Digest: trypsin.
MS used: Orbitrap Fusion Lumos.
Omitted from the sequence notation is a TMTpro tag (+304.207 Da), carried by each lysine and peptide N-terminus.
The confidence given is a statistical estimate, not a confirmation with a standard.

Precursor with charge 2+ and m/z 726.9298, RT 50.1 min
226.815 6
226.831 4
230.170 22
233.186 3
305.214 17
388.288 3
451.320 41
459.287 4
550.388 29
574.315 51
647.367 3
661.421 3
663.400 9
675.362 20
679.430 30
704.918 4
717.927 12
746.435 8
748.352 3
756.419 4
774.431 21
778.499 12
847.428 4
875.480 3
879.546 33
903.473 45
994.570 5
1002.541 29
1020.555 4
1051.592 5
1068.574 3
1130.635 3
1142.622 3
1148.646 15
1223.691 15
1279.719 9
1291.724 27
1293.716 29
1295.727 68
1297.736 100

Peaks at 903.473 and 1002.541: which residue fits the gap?
The gap comes to 99.068. The residue that fits is valine (V), residue mass 99.068.

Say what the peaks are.
tag ion at 305.21; y1+ at 451.32; b2+ at 459.29; y2+ at 550.39; b3+ at 574.32; a4+ at 647.37; y3-H2O+ at 661.42; b4+ at 675.36; y3+ at 679.43; p-H2O++ at 717.93; a5+ at 746.44; b5-H2O+ at 756.42; b5+ at 774.43; y4+ at 778.50; a6+ at 875.48; y5+ at 879.55; b6+ at 903.47; y6+ at 994.57; b7+ at 1002.54; y7+ at 1051.59

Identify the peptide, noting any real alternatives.
PGDTVEVK
Reliability: very high, 99%

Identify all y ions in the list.
y1, y2, y3, y4, y5, y6 and y7.

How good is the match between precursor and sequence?
Theory gives m/z 726.9313; the error is then -2.1 ppm.

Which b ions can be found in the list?
b2, b3, b4, b5, b6 and b7.

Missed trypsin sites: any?
None.